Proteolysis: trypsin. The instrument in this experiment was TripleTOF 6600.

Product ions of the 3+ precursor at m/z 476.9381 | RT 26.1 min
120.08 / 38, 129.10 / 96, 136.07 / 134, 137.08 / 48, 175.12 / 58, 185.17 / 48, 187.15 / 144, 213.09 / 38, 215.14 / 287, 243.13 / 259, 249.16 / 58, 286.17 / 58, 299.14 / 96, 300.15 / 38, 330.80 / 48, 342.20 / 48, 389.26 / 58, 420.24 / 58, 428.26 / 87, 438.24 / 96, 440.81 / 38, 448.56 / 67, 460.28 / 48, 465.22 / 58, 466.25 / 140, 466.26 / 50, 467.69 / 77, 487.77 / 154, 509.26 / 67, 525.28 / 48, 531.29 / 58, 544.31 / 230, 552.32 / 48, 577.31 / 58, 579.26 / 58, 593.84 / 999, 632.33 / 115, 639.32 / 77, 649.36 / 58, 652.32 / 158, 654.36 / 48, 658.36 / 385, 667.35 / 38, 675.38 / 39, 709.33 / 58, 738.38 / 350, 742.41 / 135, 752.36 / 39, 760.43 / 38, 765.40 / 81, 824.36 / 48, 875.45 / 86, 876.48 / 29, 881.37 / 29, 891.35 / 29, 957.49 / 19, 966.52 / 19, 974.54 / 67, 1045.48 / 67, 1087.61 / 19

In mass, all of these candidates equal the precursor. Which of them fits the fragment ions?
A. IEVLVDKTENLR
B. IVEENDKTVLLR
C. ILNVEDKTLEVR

Option A.

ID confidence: confident
Ions assigned:
175.12 → y1
531.29 → y4
632.33 → y5
760.43 → y6
875.45 → y7
438.24 → y7²⁺
974.54 → y8
487.77 → y8²⁺
1087.61 → y9
544.31 → y9²⁺
593.84 → y10²⁺
658.36 → y11²⁺
243.13 → b2
342.20 → b3
742.41 → y6-H2O
957.49 → y8-NH3
649.36 → y11-H2O²⁺
215.14 → a2